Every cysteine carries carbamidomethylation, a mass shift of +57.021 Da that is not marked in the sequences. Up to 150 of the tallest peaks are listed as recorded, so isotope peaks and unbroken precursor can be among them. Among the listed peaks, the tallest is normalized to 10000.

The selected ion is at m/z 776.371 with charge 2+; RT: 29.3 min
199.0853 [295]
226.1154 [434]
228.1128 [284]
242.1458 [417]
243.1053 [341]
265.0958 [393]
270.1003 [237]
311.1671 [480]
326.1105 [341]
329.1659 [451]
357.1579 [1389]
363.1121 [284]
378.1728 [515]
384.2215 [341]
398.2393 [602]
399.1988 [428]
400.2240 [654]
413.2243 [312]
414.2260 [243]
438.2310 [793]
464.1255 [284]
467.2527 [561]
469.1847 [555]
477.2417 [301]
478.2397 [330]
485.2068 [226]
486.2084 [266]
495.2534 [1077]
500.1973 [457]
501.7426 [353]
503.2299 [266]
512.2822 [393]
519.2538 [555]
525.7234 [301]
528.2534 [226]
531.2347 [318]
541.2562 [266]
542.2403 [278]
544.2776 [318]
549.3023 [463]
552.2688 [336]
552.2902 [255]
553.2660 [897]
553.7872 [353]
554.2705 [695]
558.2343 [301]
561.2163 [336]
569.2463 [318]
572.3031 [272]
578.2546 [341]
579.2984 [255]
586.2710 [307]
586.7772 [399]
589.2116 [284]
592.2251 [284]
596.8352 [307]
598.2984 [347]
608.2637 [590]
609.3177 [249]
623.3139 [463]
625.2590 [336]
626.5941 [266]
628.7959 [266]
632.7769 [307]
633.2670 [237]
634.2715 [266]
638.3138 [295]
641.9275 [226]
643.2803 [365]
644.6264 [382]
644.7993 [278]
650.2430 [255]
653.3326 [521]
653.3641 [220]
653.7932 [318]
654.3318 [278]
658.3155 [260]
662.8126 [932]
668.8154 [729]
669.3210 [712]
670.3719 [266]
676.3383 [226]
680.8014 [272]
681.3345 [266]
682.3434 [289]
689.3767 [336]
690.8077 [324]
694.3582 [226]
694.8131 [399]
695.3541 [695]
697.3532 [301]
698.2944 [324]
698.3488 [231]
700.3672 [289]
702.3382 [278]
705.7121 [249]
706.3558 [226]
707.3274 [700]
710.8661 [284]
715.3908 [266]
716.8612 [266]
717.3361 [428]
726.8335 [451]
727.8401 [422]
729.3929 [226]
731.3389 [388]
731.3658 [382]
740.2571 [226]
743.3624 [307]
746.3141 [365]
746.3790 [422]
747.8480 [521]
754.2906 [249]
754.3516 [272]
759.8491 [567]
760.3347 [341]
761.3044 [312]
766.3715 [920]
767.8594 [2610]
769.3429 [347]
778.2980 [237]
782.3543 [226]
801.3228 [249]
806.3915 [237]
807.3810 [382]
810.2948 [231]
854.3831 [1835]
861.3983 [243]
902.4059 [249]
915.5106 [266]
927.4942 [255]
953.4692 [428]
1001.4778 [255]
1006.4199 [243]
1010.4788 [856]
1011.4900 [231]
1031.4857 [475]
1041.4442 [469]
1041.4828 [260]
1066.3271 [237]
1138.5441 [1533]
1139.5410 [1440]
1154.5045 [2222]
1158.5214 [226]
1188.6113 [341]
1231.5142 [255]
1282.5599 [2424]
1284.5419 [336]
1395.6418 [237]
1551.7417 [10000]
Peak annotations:
* 1551.7417 = precursor
* 767.8594 = precursor-NH3²⁺
* 1282.5599 = y11
* 1154.5045 = y10
* 854.3831 = y8
* 495.2534 = b5-NH3
* 438.2310 = y4
* 398.2393 = b4
* 623.3139 = y6
* 726.8335 = y13²⁺
* 512.2822 = b5
* 569.2463 = y10-NH3²⁺
* 681.3345 = b6-NH3
* 633.2670 = y11-NH3²⁺
* 1395.6418 = y12
Suggested sequence: VGIQNWCAANGYAK
Match probability: 99%
Calculated monoisotopic mass: 1550.7300 Da | Intensity explained: 32% | Cleavages seen: 8 of 13 | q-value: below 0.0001 | Protein: OAR protein (CCNA_00974, A0A0H3C6X0) | Taxon: Caulobacter vibrioides | Neutral mass: 1550.727 Da | Termini: one end was not made by the enzyme | Stretches of unproven order: C7-A8, A9-N10, G11-K14

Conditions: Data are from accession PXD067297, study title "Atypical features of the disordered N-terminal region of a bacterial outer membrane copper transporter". Sample species: Caulobacter vibrioides NA1000. Sample details: strain: NA1000; medium: PYE. Digestion enzyme: trypsin. The peptides were measured on timsTOF Pro.